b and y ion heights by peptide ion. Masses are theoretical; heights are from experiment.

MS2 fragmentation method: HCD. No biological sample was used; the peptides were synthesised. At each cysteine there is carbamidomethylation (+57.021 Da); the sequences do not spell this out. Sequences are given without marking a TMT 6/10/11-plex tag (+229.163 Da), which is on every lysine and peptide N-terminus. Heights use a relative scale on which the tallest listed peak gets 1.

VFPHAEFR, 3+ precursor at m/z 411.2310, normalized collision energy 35
productMz:175.1190, ab:0.14, annotation:y1+
productMz:322.1874, ab:0.30, annotation:y2+
productMz:329.2386, ab:0.50, annotation:b1+
productMz:330.1666, ab:0.06, annotation:y5++
productMz:355.7130, ab:0.07, annotation:b4++
productMz:378.6930, ab:0.02, annotation:y6++
productMz:391.2315, ab:0.01, annotation:b5++
productMz:451.2299, ab:0.09, annotation:y3+
productMz:452.2272, ab:0.03, annotation:y7++
productMz:455.7528, ab:0.01, annotation:b6++
productMz:476.3070, ab:1.00, annotation:b2+
productMz:522.2671, ab:0.40, annotation:y4+
productMz:573.3598, ab:0.06, annotation:b3+
productMz:659.3260, ab:0.15, annotation:y5+
productMz:756.3787, ab:0.05, annotation:y6+

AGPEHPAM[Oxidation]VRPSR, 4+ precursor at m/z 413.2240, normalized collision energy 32
productMz:175.1190, ab:0.05, annotation:y1+
productMz:301.2073, ab:0.07, annotation:b1+
productMz:307.6903, ab:0.03, annotation:y5++
productMz:310.5044, ab:0.10, annotation:y8+++
productMz:356.1907, ab:0.05, annotation:y9+++
productMz:358.2288, ab:0.39, annotation:b2+
productMz:359.2037, ab:0.08, annotation:y3+
productMz:361.1952, ab:0.23, annotation:b5++
productMz:409.7216, ab:0.02, annotation:b6++
productMz:416.7265, ab:0.10, annotation:y7++
productMz:445.2401, ab:0.05, annotation:b7++
productMz:450.5630, ab:0.02, annotation:y12+++
productMz:455.2816, ab:0.05, annotation:b3+
productMz:465.2529, ab:0.82, annotation:y8++
productMz:533.7823, ab:0.05, annotation:y9++
productMz:584.3242, ab:1.00, annotation:b4+
productMz:721.3831, ab:0.07, annotation:b5+

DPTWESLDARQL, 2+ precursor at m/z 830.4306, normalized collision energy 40
productMz:260.1605, ab:0.04, annotation:y2+
productMz:345.1971, ab:1.00, annotation:b1+
productMz:416.2616, ab:0.04, annotation:y3+
productMz:442.2499, ab:0.05, annotation:b2+
productMz:487.2987, ab:0.91, annotation:y4+
productMz:543.2976, ab:0.20, annotation:b3+
productMz:602.3256, ab:0.05, annotation:y5+
productMz:700.8540, ab:0.04, annotation:b10++
productMz:715.4097, ab:0.01, annotation:y6+
productMz:729.3769, ab:0.13, annotation:b4+
productMz:802.4418, ab:0.13, annotation:y7+
productMz:858.4195, ab:0.16, annotation:b5+
productMz:931.4843, ab:0.06, annotation:y8+
productMz:945.4515, ab:0.10, annotation:b6+
productMz:1058.5356, ab:0.02, annotation:b7+
productMz:1117.5636, ab:0.04, annotation:y9+
productMz:1173.5625, ab:0.11, annotation:b8+
productMz:1218.6113, ab:0.03, annotation:y10+
productMz:1244.5996, ab:0.02, annotation:b9+
productMz:1315.6641, ab:0.37, annotation:y11+